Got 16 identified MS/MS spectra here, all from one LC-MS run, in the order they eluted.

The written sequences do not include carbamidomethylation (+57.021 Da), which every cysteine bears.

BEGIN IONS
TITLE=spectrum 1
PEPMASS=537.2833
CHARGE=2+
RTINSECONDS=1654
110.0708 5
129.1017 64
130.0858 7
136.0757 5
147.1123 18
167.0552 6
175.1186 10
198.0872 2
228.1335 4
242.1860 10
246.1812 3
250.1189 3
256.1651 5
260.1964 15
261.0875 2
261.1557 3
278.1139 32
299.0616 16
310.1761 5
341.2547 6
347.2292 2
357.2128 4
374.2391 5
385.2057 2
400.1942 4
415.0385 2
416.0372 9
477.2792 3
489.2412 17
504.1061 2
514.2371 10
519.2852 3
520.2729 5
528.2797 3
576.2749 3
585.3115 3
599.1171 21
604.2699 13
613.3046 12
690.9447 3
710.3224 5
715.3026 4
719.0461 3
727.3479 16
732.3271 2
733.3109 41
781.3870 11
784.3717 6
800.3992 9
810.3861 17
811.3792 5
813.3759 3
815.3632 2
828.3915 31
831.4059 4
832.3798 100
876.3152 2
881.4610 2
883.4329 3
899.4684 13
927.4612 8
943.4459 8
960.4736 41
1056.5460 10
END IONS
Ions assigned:
175.12 → y1
242.19 → b2
341.25 → b3
357.21 → KVE internal
400.19 → y3-18
489.24 → y4
528.28 → prec-18^2
604.27 → y5
715.30 → y6-18
733.31 → y6
832.38 → y7
943.45 → y8-17
960.47 → y8
Best match: IKVEDANER [99%]
PTMs: none; Protein match: Uncharacterized protein (g.16850, A0A1B6FCE2); Residues: 31-39
Probably mixed in: RQDNVNTVK (2+, m/z 537.29): y1 147.11, y2 246.18, y3 347.23, b4 514.24, b5 613.30, b6 727.35, b7 828.39, b8 927.46

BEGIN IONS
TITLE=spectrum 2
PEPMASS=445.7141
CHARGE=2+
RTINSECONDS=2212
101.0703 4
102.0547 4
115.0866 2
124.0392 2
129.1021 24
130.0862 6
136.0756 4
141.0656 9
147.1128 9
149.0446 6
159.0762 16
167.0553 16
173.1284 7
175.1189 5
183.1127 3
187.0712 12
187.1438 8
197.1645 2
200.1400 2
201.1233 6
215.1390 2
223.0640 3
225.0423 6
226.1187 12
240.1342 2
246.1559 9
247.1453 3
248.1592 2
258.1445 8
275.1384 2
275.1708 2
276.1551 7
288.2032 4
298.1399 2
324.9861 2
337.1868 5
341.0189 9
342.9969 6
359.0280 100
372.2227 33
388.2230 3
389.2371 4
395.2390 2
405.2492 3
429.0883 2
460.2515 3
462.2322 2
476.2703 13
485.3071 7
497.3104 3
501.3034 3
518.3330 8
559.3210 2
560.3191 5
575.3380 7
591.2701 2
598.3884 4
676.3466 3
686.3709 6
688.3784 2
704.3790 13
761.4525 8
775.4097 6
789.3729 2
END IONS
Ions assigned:
141.07 → b2-18
159.08 → b2
175.12 → y1
288.20 → y2
789.37 → y7
Best match: TGDDVDIR [90%]
PTMs: none
Probably mixed in: KYILPQK (2+, m/z 445.28): y1 147.11, y2 275.17, y3 372.22, b3 405.25, y4 485.31, b4 518.33, y5 598.39, y6 761.45

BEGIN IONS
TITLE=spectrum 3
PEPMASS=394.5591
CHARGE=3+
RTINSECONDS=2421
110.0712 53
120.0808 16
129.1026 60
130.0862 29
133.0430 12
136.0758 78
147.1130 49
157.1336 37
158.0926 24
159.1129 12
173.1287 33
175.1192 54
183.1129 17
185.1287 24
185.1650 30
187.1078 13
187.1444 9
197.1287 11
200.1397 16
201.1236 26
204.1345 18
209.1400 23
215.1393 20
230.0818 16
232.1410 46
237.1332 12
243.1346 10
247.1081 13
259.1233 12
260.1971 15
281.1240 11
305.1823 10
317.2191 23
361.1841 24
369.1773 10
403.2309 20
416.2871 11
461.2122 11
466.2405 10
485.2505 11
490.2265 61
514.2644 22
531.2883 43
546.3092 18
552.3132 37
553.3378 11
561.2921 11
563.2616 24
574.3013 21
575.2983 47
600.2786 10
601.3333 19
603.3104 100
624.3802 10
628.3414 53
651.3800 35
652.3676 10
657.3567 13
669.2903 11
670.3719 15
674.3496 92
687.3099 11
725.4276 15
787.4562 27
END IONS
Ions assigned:
110.07 → immonium H
129.10 → y1-18
130.09 → y1-17
147.11 → y1
159.11 → y3^2
200.14 → a2
260.20 → y2
317.22 → y3
416.29 → y4
624.38 → y6
725.43 → y7
Best match: LNAGTTAHVGLK [90%]
PTMs: none; Protein match: PLAT domain-containing protein (g.19233, A0A1B6GEY0); Residues: 1258-1269

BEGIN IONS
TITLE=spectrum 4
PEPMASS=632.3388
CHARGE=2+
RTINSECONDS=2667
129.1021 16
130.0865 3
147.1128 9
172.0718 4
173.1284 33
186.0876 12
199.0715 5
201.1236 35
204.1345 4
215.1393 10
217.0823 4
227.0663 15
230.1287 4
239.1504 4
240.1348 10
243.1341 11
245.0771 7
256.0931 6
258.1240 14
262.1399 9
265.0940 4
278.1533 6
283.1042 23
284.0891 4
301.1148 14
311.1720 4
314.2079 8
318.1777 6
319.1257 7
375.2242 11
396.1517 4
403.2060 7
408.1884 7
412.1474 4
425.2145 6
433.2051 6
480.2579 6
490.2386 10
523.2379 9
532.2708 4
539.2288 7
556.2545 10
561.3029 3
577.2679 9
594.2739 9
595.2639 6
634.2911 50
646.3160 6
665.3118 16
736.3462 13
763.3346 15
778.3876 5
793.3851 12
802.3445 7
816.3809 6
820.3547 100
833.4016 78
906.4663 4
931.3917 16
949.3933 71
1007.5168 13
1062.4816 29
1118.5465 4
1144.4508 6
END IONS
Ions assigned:
129.10 → y1-18
130.09 → y1-17
147.11 → y1
204.13 → y2
239.15 → b2-18
240.13 → b2-17
258.12 → y5-17^2
318.18 → y3
433.21 → y4
532.27 → y5
646.32 → y6
793.39 → y7
906.47 → y8
1007.52 → y9
1118.55 → y10-17
Best match: KQTIFNVDNGK [90%]
PTMs: none; Protein match: Uncharacterized protein (g.7481, A0A1B6GM22); Residues: 55-65
Probably mixed in: SLLEGEGSSGGGGR (2+, m/z 631.80): b2 201.12, b3 314.21, y5 403.21, y6 490.24, y7 577.27, y8 634.29, y9 763.33, y10 820.35, y11 949.39, y12 1062.48

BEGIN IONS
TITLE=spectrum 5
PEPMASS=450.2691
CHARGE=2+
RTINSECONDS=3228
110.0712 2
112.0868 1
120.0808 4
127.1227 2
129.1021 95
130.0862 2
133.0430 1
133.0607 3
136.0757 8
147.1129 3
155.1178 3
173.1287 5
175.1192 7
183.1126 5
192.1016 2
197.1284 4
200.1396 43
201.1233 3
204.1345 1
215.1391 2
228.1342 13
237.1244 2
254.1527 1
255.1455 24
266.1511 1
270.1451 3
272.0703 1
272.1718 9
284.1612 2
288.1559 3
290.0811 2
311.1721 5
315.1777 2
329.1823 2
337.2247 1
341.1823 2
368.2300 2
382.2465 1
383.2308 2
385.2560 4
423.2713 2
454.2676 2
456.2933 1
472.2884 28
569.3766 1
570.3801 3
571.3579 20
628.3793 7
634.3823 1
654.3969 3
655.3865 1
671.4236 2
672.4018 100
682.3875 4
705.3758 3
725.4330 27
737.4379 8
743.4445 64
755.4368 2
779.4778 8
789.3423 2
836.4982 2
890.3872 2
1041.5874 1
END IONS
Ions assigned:
112.09 → immonium R-17
173.13 → SL-28 internal
175.12 → y1
183.11 → SL-18 internal
200.14 → a2
201.12 → SL internal
228.13 → b2
255.15 → y2-17
270.15 → SLS-18 internal
272.17 → y2
288.16 → SLS internal
311.17 → QSL-18 internal
329.18 → QSL internal
368.23 → y3-17
385.26 → y3
472.29 → y4
654.40 → y6-18
672.40 → y6
Best match: VQSLSLPR [95%]
PTMs: none

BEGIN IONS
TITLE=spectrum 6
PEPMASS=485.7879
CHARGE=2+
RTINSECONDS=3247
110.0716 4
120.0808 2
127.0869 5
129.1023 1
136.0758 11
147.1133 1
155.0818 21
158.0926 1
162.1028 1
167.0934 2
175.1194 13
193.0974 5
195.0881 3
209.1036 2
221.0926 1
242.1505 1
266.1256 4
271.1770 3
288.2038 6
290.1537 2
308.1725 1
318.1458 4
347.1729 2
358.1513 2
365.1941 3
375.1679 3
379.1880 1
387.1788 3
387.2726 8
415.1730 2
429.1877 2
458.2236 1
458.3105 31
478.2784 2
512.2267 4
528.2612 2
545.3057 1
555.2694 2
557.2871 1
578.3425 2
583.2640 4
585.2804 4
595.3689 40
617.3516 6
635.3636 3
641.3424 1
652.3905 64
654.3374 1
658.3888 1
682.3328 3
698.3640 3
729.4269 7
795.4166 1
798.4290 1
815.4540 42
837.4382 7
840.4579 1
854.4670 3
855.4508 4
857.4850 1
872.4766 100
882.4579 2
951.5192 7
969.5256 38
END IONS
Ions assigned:
158.09 → y1-17
175.12 → y1
242.15 → b2
271.18 → y2-17
288.20 → y2
545.31 → y4
658.39 → y5
729.43 → y6
840.46 → y7-17
857.49 → y7
Best match: IQAIQELR [90%]
PTMs: none

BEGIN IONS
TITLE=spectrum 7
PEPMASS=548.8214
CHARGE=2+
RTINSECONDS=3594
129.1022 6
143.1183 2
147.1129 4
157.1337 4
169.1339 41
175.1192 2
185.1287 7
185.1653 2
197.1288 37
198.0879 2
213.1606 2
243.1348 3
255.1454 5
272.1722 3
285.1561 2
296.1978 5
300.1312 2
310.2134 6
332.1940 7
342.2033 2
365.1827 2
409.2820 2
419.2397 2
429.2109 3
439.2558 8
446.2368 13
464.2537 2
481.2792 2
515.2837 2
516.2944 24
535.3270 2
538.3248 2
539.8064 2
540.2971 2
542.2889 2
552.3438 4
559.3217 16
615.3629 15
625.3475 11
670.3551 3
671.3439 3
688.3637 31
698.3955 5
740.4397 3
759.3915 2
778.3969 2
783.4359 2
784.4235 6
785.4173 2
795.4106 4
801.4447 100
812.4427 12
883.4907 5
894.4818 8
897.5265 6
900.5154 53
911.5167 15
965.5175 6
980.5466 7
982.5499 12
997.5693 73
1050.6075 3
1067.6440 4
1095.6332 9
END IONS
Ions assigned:
129.10 → y1-18
147.11 → y1
169.13 → a2
185.17 → VL-28 internal
197.13 → b2
213.16 → VL internal
243.13 → LE internal
285.16 → ING internal
296.20 → b3
300.13 → NGQ internal
310.21 → PVL internal
332.19 → y3
342.20 → VLE internal
409.28 → b4
429.21 → y4-17
439.26 → PVLE internal
446.24 → y4
538.32 → b5
542.29 → y5-17
552.34 → PVLEI internal
559.32 → y5
670.36 → y6-18
671.34 → y6-17
688.36 → y6
783.44 → y7-18
784.42 → y7-17
801.44 → y7
883.49 → y8-17
900.52 → y8
980.55 → y9-17
997.57 → y9
Best match: VPVLEINGQK [99%]
PTMs: none; Protein match: glutathione transferase (g.19745, A0A1B6FP64); Residues: 54-63

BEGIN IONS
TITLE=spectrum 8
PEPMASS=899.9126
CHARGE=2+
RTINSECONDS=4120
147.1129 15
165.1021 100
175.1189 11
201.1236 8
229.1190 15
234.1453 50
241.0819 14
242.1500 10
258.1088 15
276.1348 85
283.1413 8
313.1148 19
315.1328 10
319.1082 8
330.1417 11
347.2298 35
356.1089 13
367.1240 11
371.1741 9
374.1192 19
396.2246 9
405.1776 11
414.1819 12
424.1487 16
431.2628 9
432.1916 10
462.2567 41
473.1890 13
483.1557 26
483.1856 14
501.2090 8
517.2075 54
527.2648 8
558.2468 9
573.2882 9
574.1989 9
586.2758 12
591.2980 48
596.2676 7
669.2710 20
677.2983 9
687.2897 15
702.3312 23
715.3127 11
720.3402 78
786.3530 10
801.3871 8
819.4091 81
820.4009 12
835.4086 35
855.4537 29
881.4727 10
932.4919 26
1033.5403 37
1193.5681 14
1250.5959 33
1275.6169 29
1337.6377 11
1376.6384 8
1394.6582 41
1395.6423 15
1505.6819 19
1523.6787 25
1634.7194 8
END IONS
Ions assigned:
147.11 → y1
201.12 → LS internal
229.12 → VE internal
234.15 → y2
258.11 → QE internal
276.13 → b2
315.13 → QEG internal
319.11 → GCT internal
347.23 → y3
356.11 → EED-18 internal
374.12 → EED internal
405.18 → b3
432.19 → GCTI internal
462.26 → y4
473.19 → VEED internal
573.29 → y5-18
591.30 → y5
702.33 → y6-18
720.34 → y6
819.41 → y7
932.49 → y8
1033.54 → y9
1193.57 → y10
1250.60 → y11
1337.64 → y12
1376.64 → y13-18
1394.66 → y13
1505.68 → y14-18
1523.68 → y14
1634.72 → b15-18
Best match: FQEGSGCTIVEEDLSK [99%]
PTMs: only the fixed ones

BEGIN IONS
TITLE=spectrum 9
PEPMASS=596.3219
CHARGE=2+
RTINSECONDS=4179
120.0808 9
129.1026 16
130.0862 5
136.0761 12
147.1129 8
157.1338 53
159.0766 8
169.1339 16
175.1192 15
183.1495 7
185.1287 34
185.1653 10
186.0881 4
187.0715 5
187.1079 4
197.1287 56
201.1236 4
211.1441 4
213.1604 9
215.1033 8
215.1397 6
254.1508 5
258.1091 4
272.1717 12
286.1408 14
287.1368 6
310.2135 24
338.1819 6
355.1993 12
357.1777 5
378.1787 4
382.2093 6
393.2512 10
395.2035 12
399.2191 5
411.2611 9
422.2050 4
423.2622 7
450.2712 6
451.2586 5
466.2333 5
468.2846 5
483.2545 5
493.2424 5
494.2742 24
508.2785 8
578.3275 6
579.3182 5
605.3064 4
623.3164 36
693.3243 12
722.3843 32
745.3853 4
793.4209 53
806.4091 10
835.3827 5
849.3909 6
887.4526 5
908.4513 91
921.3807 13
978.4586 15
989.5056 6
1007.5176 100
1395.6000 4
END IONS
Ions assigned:
136.08 → immonium Y
157.13 → a2
159.08 → DA-28 internal
175.12 → y1
185.13 → b2
185.17 → IV-28 internal
187.07 → DA internal
187.11 → VD-28 internal
213.16 → IV internal
215.10 → VD internal
286.14 → VDA internal
338.18 → y2
378.18 → y3-17
395.20 → y3
494.27 → y4
605.31 → y5-18
623.32 → y5
722.38 → y6
793.42 → y7
908.45 → y8
989.51 → y9-18
1007.52 → y9
Best match: AIVDAVEVGYR [99%]
PTMs: none; Protein match: NADP-dependent oxidoreductase domain-containing protein (g.21768, A0A1B6FIH5); Residues: 37-47

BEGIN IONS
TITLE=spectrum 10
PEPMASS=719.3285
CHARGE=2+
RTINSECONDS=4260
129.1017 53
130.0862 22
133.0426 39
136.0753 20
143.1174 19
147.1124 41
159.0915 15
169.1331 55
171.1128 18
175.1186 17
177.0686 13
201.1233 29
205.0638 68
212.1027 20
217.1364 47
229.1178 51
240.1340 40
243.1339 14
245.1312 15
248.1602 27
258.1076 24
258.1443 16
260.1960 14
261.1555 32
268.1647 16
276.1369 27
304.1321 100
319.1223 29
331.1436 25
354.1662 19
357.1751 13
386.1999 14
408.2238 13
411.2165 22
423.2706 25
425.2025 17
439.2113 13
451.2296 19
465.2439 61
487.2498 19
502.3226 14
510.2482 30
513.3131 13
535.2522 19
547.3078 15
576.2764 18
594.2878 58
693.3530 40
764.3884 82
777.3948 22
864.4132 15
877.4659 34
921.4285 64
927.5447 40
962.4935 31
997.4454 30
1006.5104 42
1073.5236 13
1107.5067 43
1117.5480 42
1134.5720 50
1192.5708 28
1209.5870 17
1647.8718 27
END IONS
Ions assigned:
129.10 → y1-18
130.09 → y1-17
133.04 → immonium C(cam)
143.12 → a2
147.11 → y1
159.09 → immonium W
171.11 → b2
258.14 → y2-17
331.14 → b3
386.20 → y3-18
535.25 → y4
864.41 → y7
921.43 → y8
1107.51 → y9
Best match: VACWGSELMEQK [99%]
PTMs: only the fixed ones
Probably mixed in: M(ox)GVQEIAVEGFNK (2+, m/z 719.36): b2 205.06, y2 261.16, b3 304.13, y3 408.22, y4 465.24, y5 594.29, y6 693.35, y7 764.39, y10 1134.57

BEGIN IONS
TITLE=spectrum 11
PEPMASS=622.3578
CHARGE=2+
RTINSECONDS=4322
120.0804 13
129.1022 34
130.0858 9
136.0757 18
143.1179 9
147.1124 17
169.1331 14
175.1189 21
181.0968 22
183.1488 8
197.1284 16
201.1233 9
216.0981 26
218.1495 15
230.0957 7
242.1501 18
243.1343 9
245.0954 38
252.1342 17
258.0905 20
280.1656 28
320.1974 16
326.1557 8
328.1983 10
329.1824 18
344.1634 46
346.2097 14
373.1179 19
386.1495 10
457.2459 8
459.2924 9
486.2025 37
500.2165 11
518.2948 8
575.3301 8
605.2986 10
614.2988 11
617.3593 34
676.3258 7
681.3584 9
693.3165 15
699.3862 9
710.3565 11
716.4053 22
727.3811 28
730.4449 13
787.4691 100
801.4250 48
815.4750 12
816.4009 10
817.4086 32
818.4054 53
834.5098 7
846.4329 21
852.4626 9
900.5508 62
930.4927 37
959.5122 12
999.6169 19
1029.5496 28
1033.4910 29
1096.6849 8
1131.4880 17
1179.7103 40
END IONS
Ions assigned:
129.10 → y1-18
130.09 → y1-17
147.11 → y1
181.10 → b2-64
201.12 → y2-17
218.15 → y2
245.10 → b2
280.17 → b3-64
326.16 → b3-18
328.20 → y3-18
329.18 → y3-17
344.16 → b3
346.21 → y3
457.25 → b4
459.29 → y4
617.36 → y6
730.44 → y7
787.47 → y8
834.51 → b9-64
900.55 → y9
999.62 → y10
Best match: M(ox)PVIGLGTLQAK [99%]
PTMs: oxidation on M1; Protein match: NADP-dependent oxidoreductase domain-containing protein (g.21768, A0A1B6FIH5); Residues: 19-30

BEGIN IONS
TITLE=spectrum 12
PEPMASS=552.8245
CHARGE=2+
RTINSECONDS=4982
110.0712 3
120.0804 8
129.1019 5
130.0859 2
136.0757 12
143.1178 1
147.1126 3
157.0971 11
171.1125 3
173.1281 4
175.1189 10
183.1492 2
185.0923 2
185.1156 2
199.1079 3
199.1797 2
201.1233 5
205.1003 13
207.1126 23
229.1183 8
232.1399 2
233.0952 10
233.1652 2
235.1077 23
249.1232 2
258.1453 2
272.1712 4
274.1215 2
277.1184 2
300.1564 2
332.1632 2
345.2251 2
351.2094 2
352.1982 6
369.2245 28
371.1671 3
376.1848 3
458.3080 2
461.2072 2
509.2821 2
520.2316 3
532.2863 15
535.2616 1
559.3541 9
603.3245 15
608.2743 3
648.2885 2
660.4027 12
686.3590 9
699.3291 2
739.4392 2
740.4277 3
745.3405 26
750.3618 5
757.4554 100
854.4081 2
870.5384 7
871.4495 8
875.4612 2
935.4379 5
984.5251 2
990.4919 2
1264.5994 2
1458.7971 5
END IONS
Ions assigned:
136.08 → immonium Y
143.12 → LG-28 internal
171.11 → LG internal
175.12 → y1
199.11 → PT internal
207.11 → a2
232.14 → y2
235.11 → b2
300.16 → PTT internal
345.23 → y3
458.31 → y4
559.35 → y5
660.40 → y6
739.44 → y7-18
740.43 → y7-17
757.46 → y7
870.54 → y8
Best match: AYLPTTLLGR [99%]
PTMs: none; Protein match: Uncharacterized protein (g.15500, A0A1B6F098); Residues: 68-77
Probably mixed in: TMVEFLGQM(ox)AYPPR (3+, m/z 552.60): b2 233.10, y2 272.17, b3 332.16, y3 369.22, b4 461.21, y4 532.29, y5 603.32, b5 608.27, y6 750.36, y8 935.44

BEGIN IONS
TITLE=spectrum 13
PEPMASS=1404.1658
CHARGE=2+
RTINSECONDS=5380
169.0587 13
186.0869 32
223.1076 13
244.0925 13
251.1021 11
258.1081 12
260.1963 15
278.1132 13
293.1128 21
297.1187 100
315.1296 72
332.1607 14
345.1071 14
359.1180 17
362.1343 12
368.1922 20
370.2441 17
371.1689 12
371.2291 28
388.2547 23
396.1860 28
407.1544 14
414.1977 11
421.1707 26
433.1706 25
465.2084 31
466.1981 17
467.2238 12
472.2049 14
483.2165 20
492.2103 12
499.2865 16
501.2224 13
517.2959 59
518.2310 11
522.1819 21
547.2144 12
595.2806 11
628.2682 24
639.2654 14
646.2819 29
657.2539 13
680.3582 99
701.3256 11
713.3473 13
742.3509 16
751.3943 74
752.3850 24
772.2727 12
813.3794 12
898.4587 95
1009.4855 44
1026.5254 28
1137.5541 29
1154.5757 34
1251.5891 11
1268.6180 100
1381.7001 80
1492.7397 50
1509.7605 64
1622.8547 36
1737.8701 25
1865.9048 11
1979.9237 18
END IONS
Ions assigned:
169.06 → b2-18
186.09 → GQ internal
223.11 → SY-28 internal
244.09 → NE internal
251.10 → SY internal
258.11 → EQ internal
260.20 → y2
278.11 → YN internal
293.11 → YE internal
297.12 → b3-18
315.13 → b3
359.12 → NED internal
370.24 → y3-18
371.23 → y3-17
388.25 → y3
396.19 → b4-18
407.15 → YNE internal
414.20 → b4
421.17 → YEQ internal
472.20 → NEDI internal
483.22 → b5-18
492.21 → AYEQ internal
499.29 → y4-18
501.22 → b5
517.30 → y4
518.23 → NQQF internal
522.18 → YNED internal
646.28 → b6-18
680.36 → y5
751.39 → y6
898.46 → y7
1009.49 → y8-17
1026.53 → y8
1137.55 → y9-17
1154.58 → y9
1251.59 → y10-17
1268.62 → y10
1381.70 → y11
1492.74 → y12-17
1509.76 → y12
1622.85 → y13
1737.87 → y14
Best match: EGQVSYYNEDIQLNQQFAYEQIK [99%]
PTMs: none; Protein match: Hemocyanin/hexamerin middle domain-containing protein (g.21749, A0A1B6FNL6); Residues: 232-254

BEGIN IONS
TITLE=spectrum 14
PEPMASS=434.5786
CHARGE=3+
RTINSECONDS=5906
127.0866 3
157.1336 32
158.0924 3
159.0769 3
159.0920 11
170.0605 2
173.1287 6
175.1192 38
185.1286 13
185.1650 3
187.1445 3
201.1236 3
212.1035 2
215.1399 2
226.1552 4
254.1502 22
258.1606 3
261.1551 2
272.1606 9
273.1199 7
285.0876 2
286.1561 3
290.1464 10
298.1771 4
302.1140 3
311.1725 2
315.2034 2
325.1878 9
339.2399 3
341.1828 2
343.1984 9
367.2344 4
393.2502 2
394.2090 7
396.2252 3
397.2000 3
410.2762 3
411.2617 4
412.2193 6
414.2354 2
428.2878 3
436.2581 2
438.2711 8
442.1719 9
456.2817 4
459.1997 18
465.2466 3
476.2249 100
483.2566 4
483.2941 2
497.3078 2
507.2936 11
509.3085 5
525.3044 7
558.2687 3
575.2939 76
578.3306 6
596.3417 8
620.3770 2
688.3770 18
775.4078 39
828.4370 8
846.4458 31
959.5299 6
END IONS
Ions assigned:
157.13 → a2
158.09 → y1-17
159.08 → GT internal
159.09 → immonium W
173.13 → SL-28 internal
175.12 → y1
185.13 → b2
187.14 → TL-28 internal
201.12 → SL internal
215.14 → TL internal
254.15 → LGT-18 internal
258.16 → VW-28 internal
272.16 → LGT internal
273.12 → y2-17
286.16 → VW internal
290.15 → y2
302.11 → WD internal
315.20 → a4
325.19 → b4-18
343.20 → b4
428.29 → a5
438.27 → b5-18
456.28 → b5
459.20 → y3-17
476.22 → y3
509.31 → b6-18
558.27 → y4-17
575.29 → y4
596.34 → b7-18
688.38 → y5
775.41 → y6
828.44 → y7-18
846.45 → y7
959.53 → y8
Best match: ALGTLASLVWDR [99%]
PTMs: none; Protein match: Citrate synthase (g.23397, A0A1B6FW63); Residues: 431-442

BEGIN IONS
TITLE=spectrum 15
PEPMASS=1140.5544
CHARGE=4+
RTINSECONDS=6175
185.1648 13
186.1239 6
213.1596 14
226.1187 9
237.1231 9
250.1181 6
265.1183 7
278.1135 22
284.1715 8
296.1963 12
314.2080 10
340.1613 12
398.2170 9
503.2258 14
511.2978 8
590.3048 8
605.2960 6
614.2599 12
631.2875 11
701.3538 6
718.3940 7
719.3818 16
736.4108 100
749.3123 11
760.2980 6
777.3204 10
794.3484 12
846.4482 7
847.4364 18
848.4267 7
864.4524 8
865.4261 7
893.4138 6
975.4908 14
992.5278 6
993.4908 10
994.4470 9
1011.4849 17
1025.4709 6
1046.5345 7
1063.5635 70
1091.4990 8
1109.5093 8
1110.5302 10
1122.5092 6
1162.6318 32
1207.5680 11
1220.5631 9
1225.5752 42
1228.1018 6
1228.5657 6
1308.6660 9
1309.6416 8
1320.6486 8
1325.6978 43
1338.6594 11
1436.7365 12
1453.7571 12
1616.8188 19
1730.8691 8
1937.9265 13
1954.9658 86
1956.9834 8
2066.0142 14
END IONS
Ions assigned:
185.16 → a2
213.16 → b2
226.12 → QP internal
237.12 → TY-28 internal
250.12 → YN-28 internal
265.12 → TY internal
278.11 → YN internal
284.17 → y2
296.20 → b3-18
314.21 → b3
340.16 → PQN internal
398.22 → y3
503.23 → PQNY internal
511.30 → y4
590.30 → PQLNH internal
631.29 → PQNYQ internal
719.38 → y6-17
736.41 → y6
794.35 → PQNYQY internal
847.44 → y7-17
975.49 → y8-17
992.53 → y8
994.45 → b9-17
1011.48 → b9
1046.53 → y9-17
1063.56 → y9
1162.63 → y10
1207.57 → b11-18
1225.58 → b11
1228.10 → y21^2
1308.67 → y11-17
1320.65 → b12-18
1325.70 → y11
1338.66 → b12
1436.74 → y12-17
1453.76 → y12
1616.82 → y13
1730.87 → y14
Best match: LVTYFGNSEVDLYNVINYGQGEQPQNYQYVAQQPQLNHK [99%]
PTMs: none; Protein match: Hemocyanin C-terminal domain-containing protein (g.21748, A0A1B6F5E8); Residues: 41-79

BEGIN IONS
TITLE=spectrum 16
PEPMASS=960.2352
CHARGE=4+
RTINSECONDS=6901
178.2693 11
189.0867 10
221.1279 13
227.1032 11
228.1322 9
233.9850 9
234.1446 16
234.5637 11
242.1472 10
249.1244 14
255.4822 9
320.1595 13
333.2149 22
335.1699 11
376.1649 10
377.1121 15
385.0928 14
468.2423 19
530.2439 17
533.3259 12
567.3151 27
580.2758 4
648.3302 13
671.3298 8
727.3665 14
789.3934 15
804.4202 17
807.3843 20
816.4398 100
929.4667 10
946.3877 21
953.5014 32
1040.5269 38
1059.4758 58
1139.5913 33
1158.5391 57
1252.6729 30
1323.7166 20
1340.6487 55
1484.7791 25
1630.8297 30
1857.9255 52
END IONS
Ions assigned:
189.09 → a2
227.10 → PE internal
228.13 → AGV internal
234.14 → y2
242.15 → QL internal
320.16 → TFA internal
333.21 → y3
376.16 → CSK internal
377.11 → b3
468.24 → y9-18^2
530.24 → b9^2
533.33 → y5
671.33 → b12-17^2
807.38 → y15-17^2
816.44 → y8
929.47 → y18^2
946.39 → b8
953.50 → y9
1040.53 → y10
1059.48 → b9
1139.59 → y11
1158.54 → b10
1252.67 → y12
1323.72 → y13
1340.65 → b12-18
1630.83 → y15
1857.93 → y18
Best match: SECSKPEQLVVTFAAGYIAGVFCAIVSHPADTVVSK [90%]
PTMs: only the fixed ones; Protein match: Phosphate carrier protein, mitochondrial (g.14642, A0A1B6FKJ6); Residues: 247-282

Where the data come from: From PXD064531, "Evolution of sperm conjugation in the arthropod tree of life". Digestion: trypsin. Analysis was carried out on Orbitrap Fusion Lumos.